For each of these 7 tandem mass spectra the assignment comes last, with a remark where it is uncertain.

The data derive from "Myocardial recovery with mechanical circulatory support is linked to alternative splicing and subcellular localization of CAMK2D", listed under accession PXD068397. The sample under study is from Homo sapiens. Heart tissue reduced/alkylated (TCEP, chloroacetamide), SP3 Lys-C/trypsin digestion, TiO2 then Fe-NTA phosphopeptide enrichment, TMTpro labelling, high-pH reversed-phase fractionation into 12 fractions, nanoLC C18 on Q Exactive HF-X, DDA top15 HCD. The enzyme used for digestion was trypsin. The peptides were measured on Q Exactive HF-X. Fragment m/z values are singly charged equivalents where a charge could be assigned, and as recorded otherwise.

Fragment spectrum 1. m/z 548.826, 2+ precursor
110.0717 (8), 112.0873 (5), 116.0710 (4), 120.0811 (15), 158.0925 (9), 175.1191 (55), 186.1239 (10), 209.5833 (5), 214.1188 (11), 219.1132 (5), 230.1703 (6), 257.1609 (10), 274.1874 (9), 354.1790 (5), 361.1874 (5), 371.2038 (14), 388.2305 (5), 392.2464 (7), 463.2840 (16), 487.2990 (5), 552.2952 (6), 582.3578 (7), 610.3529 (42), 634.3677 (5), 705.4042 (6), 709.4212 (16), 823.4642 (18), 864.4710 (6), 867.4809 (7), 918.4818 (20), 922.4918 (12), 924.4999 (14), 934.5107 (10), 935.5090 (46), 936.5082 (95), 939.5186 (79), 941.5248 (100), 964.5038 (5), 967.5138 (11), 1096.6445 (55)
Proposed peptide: [TMTpro]-SAFVNVR (0.99)
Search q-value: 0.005
Observed mass: 1095.637 Da
What each peak is:
110.0717 8 unassigned
112.0873 5 immonium R-NH3
116.0710 4 unassigned
120.0811 15 immonium F
158.0925 9 y1-NH3
175.1191 55 y1
186.1239 10 unassigned
209.5833 5 unassigned
214.1188 11 unassigned
219.1132 5 unassigned
230.1703 6 unassigned
257.1609 10 y2-NH3
274.1874 9 y2
354.1790 5 unassigned
361.1874 5 int. FVN
371.2038 14 y3-NH3
388.2305 5 y3
392.2464 7 b1
463.2840 16 b2
487.2990 5 y4
552.2952 6 unassigned
582.3578 7 a3
610.3529 42 b3
634.3677 5 y5
705.4042 6 y6
709.4212 16 b4
823.4642 18 b5
864.4710 6 unassigned
867.4809 7 unassigned
918.4818 20 unassigned
922.4918 12 unassigned
924.4999 14 unassigned
934.5107 10 unassigned
935.5090 46 unassigned
936.5082 95 unassigned
939.5186 79 unassigned
941.5248 100 unassigned
964.5038 5 unassigned
967.5138 11 unassigned
1096.6445 55 prec

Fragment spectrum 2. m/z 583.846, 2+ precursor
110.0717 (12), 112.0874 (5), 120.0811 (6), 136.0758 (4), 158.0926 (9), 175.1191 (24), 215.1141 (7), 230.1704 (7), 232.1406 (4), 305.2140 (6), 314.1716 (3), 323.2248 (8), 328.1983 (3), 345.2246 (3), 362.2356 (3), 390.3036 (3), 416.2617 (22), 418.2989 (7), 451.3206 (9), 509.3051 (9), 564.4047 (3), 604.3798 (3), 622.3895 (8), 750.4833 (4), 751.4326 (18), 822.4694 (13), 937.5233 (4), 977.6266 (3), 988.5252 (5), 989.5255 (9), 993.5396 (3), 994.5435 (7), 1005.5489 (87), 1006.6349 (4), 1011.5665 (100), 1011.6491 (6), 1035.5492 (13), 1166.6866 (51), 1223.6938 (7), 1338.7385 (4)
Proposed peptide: [TMTpro]-GFLEALGR (0.99)
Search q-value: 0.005
Observed mass: 1165.677 Da
What each peak is:
110.0717 12 unassigned
112.0874 5 immonium R-NH3
120.0811 6 immonium F
136.0758 4 unassigned
158.0926 9 y1-NH3
175.1191 24 y1
215.1141 7 y2-NH3
230.1704 7 unassigned
232.1406 4 y2
305.2140 6 intact tag
314.1716 3 int. LEA
323.2248 8 unassigned
328.1983 3 y3-NH3
345.2246 3 y3
362.2356 3 b1
390.3036 3 unassigned
416.2617 22 y4
418.2989 7 unassigned
451.3206 9 unassigned
509.3051 9 b2
564.4047 3 unassigned
604.3798 3 b3-H2O
622.3895 8 b3
750.4833 4 unassigned
751.4326 18 b4
822.4694 13 b5
937.5233 4 unassigned
977.6266 3 unassigned
988.5252 5 unassigned
989.5255 9 unassigned
993.5396 3 unassigned
994.5435 7 unassigned
1005.5489 87 unassigned
1006.6349 4 unassigned
1011.5665 100 unassigned
1011.6491 6 unassigned
1035.5492 13 unassigned
1166.6866 51 prec
1223.6938 7 unassigned
1338.7385 4 unassigned

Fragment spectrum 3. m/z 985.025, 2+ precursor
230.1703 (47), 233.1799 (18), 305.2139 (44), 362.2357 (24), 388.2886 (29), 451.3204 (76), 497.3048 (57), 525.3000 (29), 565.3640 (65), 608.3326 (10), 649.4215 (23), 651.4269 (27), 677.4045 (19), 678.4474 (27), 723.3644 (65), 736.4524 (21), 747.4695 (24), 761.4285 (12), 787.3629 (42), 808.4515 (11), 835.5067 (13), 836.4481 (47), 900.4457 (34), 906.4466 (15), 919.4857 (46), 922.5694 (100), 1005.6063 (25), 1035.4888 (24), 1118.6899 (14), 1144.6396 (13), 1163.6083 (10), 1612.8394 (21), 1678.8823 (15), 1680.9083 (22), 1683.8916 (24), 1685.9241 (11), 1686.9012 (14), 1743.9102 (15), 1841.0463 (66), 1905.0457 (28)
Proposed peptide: [TMTpro]-GYM[Oxidation]DLM[Oxidation]PFINK[TMTpro] (0.99)
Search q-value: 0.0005
Observed mass: 1968.035 Da
What each peak is:
230.1703 47 unassigned
233.1799 18 unassigned
305.2139 44 intact tag
362.2357 24 b1
388.2886 29 unassigned
451.3204 76 y1
497.3048 57 a2
525.3000 29 b2
565.3640 65 y2
608.3326 10 b3-CH4SO
649.4215 23 unassigned
651.4269 27 unassigned
677.4045 19 unassigned
678.4474 27 y3
723.3644 65 b4-CH4SO
736.4524 21 unassigned
747.4695 24 unassigned
761.4285 12 unassigned
787.3629 42 b4
808.4515 11 unassigned
835.5067 13 unassigned
836.4481 47 b5-CH4SO
900.4457 34 b5
906.4466 15 unassigned
919.4857 46 unassigned
922.5694 100 y5
1005.6063 25 y6-CH4SO
1035.4888 24 unassigned
1118.6899 14 y7-CH4SO
1144.6396 13 unassigned
1163.6083 10 unassigned
1612.8394 21 unassigned
1678.8823 15 unassigned
1680.9083 22 unassigned
1683.8916 24 unassigned
1685.9241 11 unassigned
1686.9012 14 unassigned
1743.9102 15 unassigned
1841.0463 66 unassigned
1905.0457 28 unassigned

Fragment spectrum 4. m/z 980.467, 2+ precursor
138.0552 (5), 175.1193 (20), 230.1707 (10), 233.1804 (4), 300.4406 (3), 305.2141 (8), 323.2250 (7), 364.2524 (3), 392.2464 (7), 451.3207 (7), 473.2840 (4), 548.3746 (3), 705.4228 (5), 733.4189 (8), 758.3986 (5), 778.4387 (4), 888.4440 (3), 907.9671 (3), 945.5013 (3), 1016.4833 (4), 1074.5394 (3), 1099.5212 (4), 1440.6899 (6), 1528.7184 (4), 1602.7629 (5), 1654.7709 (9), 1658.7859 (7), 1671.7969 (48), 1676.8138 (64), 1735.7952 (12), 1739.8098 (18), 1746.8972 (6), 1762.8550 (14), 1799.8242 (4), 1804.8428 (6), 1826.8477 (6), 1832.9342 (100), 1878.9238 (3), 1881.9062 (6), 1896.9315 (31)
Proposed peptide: [TMTpro]-SGGGGLM[Oxidation]EEM[Oxidation]NAMLAR (0.25); alternatively [TMTpro]-SGGGGLM[Oxidation]EEMNAM[Oxidation]LAR (0.20); alternatively [TMTpro]-SGGGGLMEEM[Oxidation]NAM[Oxidation]LAR (0.10)
Positional isomers that this scan does not fully resolve.
Observed mass: 1958.919 Da
What each peak is for the first candidate:
138.0552 5 unassigned
175.1193 20 y1
230.1707 10 unassigned
233.1804 4 unassigned
300.4406 3 unassigned
305.2141 8 intact tag
323.2250 7 unassigned
364.2524 3 a1
392.2464 7 b1
451.3207 7 unassigned
473.2840 4 unassigned
548.3746 3 unassigned
705.4228 5 a6
733.4189 8 b6
758.3986 5 y7-CH4SO
778.4387 4 unassigned
888.4440 3 unassigned
907.9671 3 unassigned
945.5013 3 b8-CH4SO
1016.4833 4 y9-CH4SO
1074.5394 3 b9-CH4SO
1099.5212 4 unassigned
1440.6899 6 unassigned
1528.7184 4 unassigned
1602.7629 5 unassigned
1654.7709 9 unassigned
1658.7859 7 unassigned
1671.7969 48 unassigned
1676.8138 64 unassigned
1735.7952 12 unassigned
1739.8098 18 unassigned
1746.8972 6 unassigned
1762.8550 14 unassigned
1799.8242 4 unassigned
1804.8428 6 unassigned
1826.8477 6 unassigned
1832.9342 100 unassigned
1878.9238 3 unassigned
1881.9062 6 unassigned
1896.9315 31 unassigned

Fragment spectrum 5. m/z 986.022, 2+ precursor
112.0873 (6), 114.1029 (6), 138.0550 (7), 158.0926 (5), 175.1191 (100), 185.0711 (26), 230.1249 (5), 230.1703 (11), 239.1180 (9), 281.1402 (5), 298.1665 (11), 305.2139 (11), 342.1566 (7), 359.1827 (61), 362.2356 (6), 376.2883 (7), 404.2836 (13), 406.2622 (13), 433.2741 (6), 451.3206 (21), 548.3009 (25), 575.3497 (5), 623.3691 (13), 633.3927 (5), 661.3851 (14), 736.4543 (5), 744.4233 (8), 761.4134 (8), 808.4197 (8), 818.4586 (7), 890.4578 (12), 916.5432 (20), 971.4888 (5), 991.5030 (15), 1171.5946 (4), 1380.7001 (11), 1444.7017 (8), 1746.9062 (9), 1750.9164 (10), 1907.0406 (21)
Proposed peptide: [TMTpro]-VGNGEETPM[Oxidation]IGDK[TMTpro] (0.99)
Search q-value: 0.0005
Observed mass: 1970.029 Da
What each peak is:
112.0873 6 unassigned
114.1029 6 unassigned
138.0550 7 unassigned
158.0926 5 unassigned
175.1191 100 unassigned
185.0711 26 unassigned
230.1249 5 unassigned
230.1703 11 unassigned
239.1180 9 unassigned
281.1402 5 unassigned
298.1665 11 unassigned
305.2139 11 intact tag
342.1566 7 unassigned
359.1827 61 unassigned
362.2356 6 unassigned
376.2883 7 a1
404.2836 13 b1
406.2622 13 unassigned
433.2741 6 unassigned
451.3206 21 y1
548.3009 25 unassigned
575.3497 5 b3
623.3691 13 y3
633.3927 5 unassigned
661.3851 14 unassigned
736.4543 5 y4
744.4233 8 unassigned
761.4134 8 b5
808.4197 8 unassigned
818.4586 7 unassigned
890.4578 12 b6
916.5432 20 y6-CH4SO
971.4888 5 unassigned
991.5030 15 b7
1171.5946 4 b9-CH4SO
1380.7001 11 unassigned
1444.7017 8 unassigned
1746.9062 9 unassigned
1750.9164 10 unassigned
1907.0406 21 unassigned

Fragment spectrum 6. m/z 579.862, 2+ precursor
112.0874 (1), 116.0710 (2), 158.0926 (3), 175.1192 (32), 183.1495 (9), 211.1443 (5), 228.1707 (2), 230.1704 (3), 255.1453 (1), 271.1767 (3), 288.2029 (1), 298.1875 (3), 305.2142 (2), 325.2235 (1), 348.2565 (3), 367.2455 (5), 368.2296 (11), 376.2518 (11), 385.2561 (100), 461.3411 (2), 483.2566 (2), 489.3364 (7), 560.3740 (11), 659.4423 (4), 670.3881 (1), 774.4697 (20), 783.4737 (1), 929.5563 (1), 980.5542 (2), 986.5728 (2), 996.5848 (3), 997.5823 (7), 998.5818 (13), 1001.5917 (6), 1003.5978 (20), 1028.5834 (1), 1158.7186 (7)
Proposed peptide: [TMTpro]-AIAVDPIR (0.90); alternatively [TMTpro]-AIAVDPLR (0.10)
Leucine and isoleucine cannot be told apart here.
Observed mass: 1157.709 Da
What each peak is for the first candidate:
112.0874 1 immonium R-NH3
116.0710 2 unassigned
158.0926 3 y1-NH3
175.1192 32 y1
183.1495 9 int. PI-CO
211.1443 5 int. PI
228.1707 2 unassigned
230.1704 3 unassigned
255.1453 1 unassigned
271.1767 3 y2-NH3
288.2029 1 y2
298.1875 3 unassigned
305.2142 2 intact tag
325.2235 1 unassigned
348.2565 3 a1
367.2455 5 y3-H2O
368.2296 11 y3-NH3
376.2518 11 b1
385.2561 100 y3
461.3411 2 a2
483.2566 2 y4-NH3
489.3364 7 b2
560.3740 11 b3
659.4423 4 b4
670.3881 1 y6
774.4697 20 b5
783.4737 1 y7
929.5563 1 unassigned
980.5542 2 unassigned
986.5728 2 unassigned
996.5848 3 unassigned
997.5823 7 unassigned
998.5818 13 unassigned
1001.5917 6 unassigned
1003.5978 20 unassigned
1028.5834 1 unassigned
1158.7186 7 prec

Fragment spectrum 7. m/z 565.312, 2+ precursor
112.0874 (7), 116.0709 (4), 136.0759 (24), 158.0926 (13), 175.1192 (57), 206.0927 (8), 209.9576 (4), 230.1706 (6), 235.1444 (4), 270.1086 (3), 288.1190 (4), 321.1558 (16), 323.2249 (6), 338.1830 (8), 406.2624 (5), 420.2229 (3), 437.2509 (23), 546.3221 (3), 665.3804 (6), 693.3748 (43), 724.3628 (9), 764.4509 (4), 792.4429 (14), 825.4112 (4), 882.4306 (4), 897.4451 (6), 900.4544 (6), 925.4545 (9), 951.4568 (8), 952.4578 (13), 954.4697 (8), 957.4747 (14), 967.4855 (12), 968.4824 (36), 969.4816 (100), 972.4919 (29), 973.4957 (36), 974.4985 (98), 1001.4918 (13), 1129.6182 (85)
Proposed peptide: [TMTpro]-TGTEVYR (0.95)
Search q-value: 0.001
Observed mass: 1128.609 Da
What each peak is:
112.0874 7 immonium R-NH3
116.0709 4 unassigned
136.0759 24 immonium Y
158.0926 13 y1-NH3
175.1192 57 y1
206.0927 8 unassigned
209.9576 4 unassigned
230.1706 6 unassigned
235.1444 4 unassigned
270.1086 3 int. GTE-H2O
288.1190 4 int. GTE
321.1558 16 y2-NH3
323.2249 6 unassigned
338.1830 8 y2
406.2624 5 b1
420.2229 3 y3-NH3
437.2509 23 y3
546.3221 3 b3-H2O
665.3804 6 a4
693.3748 43 b4
724.3628 9 y6
764.4509 4 a5
792.4429 14 b5
825.4112 4 unassigned
882.4306 4 unassigned
897.4451 6 unassigned
900.4544 6 unassigned
925.4545 9 unassigned
951.4568 8 unassigned
952.4578 13 unassigned
954.4697 8 unassigned
957.4747 14 unassigned
967.4855 12 unassigned
968.4824 36 unassigned
969.4816 100 unassigned
972.4919 29 unassigned
973.4957 36 unassigned
974.4985 98 unassigned
1001.4918 13 unassigned
1129.6182 85 prec